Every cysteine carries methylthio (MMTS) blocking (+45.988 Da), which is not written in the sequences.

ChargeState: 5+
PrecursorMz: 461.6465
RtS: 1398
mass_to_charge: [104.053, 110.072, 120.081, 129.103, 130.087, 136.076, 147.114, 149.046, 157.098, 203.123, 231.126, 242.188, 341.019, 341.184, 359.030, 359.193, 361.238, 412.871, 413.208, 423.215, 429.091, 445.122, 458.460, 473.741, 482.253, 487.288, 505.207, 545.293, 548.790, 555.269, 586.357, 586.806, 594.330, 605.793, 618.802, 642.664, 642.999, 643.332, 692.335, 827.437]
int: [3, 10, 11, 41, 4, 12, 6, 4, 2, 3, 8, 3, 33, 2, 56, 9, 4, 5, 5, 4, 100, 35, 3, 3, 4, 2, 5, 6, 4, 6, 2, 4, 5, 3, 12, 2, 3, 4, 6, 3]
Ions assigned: {"147.114": "y1+", "359.193": "y3+", "487.288": "y4+", "586.357": "y5+", "618.802": "y11++", "412.871": "y11+++", "642.664": "y17+++", "242.188": "b2+", "827.437": "b7+", "129.103": "y1-H2O+", "130.087": "y1-NH3+", "341.184": "y3-H2O+", "586.806": "y11-CH4SO++", "361.238": "b3-H2O+", "104.053": "imm(M)", "110.072": "imm(H)", "120.081": "imm(F)", "136.076": "imm(Y)", "413.208": "y11+++ iso1", "642.999": "y17+++ iso1", "643.332": "y17+++ iso2"}
Proposed peptides:
#1 IKHPSYTLKPGDM[Oxidation]FSVKPDK | highly likely
Monoisotopic mass: 2303.1984 Da; Error: -1.0 ppm; Intensity explained: 34%; Bonds covered: 8 of 19; From protein: Small ribosomal subunit protein uS4m (NAM9, P27929); Protein positions: 137-156; Species: Saccharomyces cerevisiae

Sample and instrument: The analysed material came from Saccharomyces cerevisiae. Sample conditions: material: mitochondria; method: Orbitrap Exploris 480, DDA positive mode. Digestion was done with trypsin.